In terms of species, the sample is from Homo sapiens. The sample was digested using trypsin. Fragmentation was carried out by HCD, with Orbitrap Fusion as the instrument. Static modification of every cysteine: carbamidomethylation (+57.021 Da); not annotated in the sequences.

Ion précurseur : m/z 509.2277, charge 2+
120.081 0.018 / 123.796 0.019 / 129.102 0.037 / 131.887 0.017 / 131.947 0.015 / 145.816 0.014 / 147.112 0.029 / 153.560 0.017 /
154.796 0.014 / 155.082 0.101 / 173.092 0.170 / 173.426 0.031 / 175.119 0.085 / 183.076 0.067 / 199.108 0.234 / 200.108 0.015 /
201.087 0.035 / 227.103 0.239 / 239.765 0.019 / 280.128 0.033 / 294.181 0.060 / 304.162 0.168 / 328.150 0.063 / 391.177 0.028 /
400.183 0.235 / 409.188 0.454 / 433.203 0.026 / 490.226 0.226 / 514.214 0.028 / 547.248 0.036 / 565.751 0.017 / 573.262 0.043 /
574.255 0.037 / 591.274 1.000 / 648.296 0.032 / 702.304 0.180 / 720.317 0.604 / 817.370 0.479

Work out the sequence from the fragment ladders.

Charge 2+ and m/z 509.2277 put the neutral mass of the precursor at 1016.441 Da.

y series, read from the C-terminus, starting from water plus a proton (19.018):
y1 175.119: +156.101 = R
y2 304.162: +129.043 = E
y3 433.203: +129.041 = E
y4 490.226: +57.023 = G
y5 591.274: +101.048 = T
y6 720.317: +129.043 = E
y7 817.370: +97.053 = P
From the last y ion to the intact peptide (MH+): 200.08 = a gap consistent with A + E

These steps get as far as (200.08 Da)PETGEER, leaving the gaps open.

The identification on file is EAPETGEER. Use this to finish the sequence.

200.08: EA, 200.080 by calculation
Peptide mass: 1016.441 Da (calculated).

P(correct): 0.99
Peak assignments: 173.092 is a2, 175.119 is y1, 183.076 is b2-H2O, 199.108 is internal-PE-CO, 201.087 is b2, 227.103 is internal-PE, 280.128 is b3-H2O, 304.162 is y2, 328.150 is internal-PET, 400.183 is y7-H2O++, 409.188 is y7++, 433.203 is y3, 490.226 is y4, 514.214 is internal-PETGE, 573.262 is y5-H2O, 591.274 is y5, 702.304 is y6-H2O, 720.317 is y6, 817.370 is y7